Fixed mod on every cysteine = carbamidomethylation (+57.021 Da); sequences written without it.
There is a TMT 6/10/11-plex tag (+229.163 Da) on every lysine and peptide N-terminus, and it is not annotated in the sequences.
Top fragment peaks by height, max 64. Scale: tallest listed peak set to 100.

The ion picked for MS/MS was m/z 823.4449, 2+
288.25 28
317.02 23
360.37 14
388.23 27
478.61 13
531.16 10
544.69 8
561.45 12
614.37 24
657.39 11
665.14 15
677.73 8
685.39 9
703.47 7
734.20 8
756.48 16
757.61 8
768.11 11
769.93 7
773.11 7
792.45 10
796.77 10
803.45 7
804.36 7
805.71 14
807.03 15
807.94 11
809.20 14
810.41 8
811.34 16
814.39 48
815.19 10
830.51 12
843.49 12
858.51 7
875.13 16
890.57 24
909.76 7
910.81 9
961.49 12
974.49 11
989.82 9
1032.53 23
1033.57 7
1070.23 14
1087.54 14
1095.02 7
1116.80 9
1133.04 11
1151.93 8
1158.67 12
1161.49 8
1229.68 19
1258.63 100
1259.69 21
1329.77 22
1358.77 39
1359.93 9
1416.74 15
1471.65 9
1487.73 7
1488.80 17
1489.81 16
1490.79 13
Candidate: SAPEAASMLAAELR
Match confidence: 0.99
PTMs: only the fixed ones; Formula: C67[13C]4H121N18[15N]O23S; Theoretical neutral mass: 1644.8708 Da; Precursor mass error: +2.7 ppm; Share of listed intensity explained: 56%; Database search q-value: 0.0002; Protein's organism: Homo sapiens
Peak annotations: 288.25 y2+, 803.45 y7+, 890.57 y8+, 961.49 y9+, 1032.53 y10+, 1161.49 y11+, 1258.63 y12+, 1329.77 y13+, 388.23 b2+, 614.37 b4+, 685.39 b5+, 756.48 b6+, 843.49 b7+, 974.49 b8+, 1087.54 b9+, 1158.67 b10+, 1229.68 b11+, 1358.77 b12+, 1471.65 b13+, 360.37 a2+, 657.39 a5+, 814.39 precursor-H2O++, 757.61 b6+ 13C, 1033.57 y10+ 13C, 1259.69 y12+ 13C, 1359.93 b12+ 13C

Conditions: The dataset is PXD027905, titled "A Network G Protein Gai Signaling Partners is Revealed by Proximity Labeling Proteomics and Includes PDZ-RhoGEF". Sample origin: Homo sapiens. Digest: trypsin. Spectra were acquired by CID fragmentation; the instrument was Orbitrap Fusion. Low-resolution MS/MS; allow 0.5 m/z on fragment masses.